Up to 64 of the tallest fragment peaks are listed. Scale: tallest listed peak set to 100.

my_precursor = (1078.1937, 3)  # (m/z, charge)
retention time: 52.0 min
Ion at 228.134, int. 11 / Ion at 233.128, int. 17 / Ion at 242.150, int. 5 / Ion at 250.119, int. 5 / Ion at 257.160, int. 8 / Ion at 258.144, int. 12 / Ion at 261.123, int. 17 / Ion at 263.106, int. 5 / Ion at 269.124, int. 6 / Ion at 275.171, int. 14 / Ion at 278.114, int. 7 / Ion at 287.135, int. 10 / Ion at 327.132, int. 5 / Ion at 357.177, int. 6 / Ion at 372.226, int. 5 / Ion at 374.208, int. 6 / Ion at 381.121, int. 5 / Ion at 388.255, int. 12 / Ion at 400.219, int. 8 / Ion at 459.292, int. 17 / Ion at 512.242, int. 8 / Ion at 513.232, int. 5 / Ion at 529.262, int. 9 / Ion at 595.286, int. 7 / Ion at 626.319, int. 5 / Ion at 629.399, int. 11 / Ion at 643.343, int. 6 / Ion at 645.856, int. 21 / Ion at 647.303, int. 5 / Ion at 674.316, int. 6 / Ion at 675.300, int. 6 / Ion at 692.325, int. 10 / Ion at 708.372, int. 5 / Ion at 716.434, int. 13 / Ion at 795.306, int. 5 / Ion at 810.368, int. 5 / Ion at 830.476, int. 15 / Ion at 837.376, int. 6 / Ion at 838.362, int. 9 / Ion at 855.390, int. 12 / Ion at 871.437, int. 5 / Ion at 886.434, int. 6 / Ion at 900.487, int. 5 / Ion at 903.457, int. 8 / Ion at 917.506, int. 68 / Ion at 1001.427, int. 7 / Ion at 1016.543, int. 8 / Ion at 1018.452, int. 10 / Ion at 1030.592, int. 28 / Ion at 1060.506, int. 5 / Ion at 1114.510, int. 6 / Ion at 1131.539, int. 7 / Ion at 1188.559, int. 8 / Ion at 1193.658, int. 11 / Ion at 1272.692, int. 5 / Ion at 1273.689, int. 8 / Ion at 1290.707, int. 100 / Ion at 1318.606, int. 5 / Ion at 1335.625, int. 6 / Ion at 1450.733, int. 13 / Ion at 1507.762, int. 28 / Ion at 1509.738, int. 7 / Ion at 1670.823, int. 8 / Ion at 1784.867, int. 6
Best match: ATNLEYYYLGFLNYGC[Carbamidomethyl]PYLSNSGLAIQK
Assignment confidence: toss-up, 60%
Other candidates: ATNLEYYYLGFLNYGC[Carbamidomethyl]PYISNSGLAIQK - toss-up, 40%
Observed mass: 3231.559 Da
Assignments (top candidate): 275.17 -> y2; 388.26 -> y3; 459.29 -> y4; 629.40 -> y6; 716.43 -> y7; 830.48 -> y8; 917.51 -> y9; 1030.59 -> y10; 1193.66 -> y11; 1290.71 -> y12; 645.86 -> y12²⁺; 1450.73 -> y13; 1507.76 -> y14; 1670.82 -> y15; 1784.87 -> y16; 287.14 -> b3; 400.22 -> b4; 529.26 -> b5; 692.33 -> b6; 855.39 -> b7; 1018.45 -> b8; 1131.54 -> b9; 1188.56 -> b10; 1335.63 -> b11; 257.16 -> y2-H2O; 258.14 -> y2-NH3; 900.49 -> y9-NH3; 1272.69 -> y12-H2O; 1273.69 -> y12-NH3; 269.12 -> b3-H2O; 674.32 -> b6-H2O; 675.30 -> b6-NH3; 837.38 -> b7-H2O; 838.36 -> b7-NH3; 1001.43 -> b8-NH3; 1114.51 -> b9-NH3; 1318.61 -> b11-NH3; 372.23 -> a4; 228.13 -> NL internal; 233.13 -> PY-CO internal; 242.15 -> IQ internal; 250.12 -> NY-CO internal; 261.12 -> PY internal; 278.11 -> NY internal; 327.13 -> YY internal; 357.18 -> NLE internal; 374.21 -> PYL internal; 381.12 -> YGC[Carbamidomethyl] internal

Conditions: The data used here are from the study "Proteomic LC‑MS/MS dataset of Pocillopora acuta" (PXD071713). Material from Pocillopora acuta was analysed. Recorded for this sample: material: whole larvae (pool of 10); time: stage 4 settler. enzyme=trypsin. The spectra come from Q Exactive HF, and fragmentation was by HCD.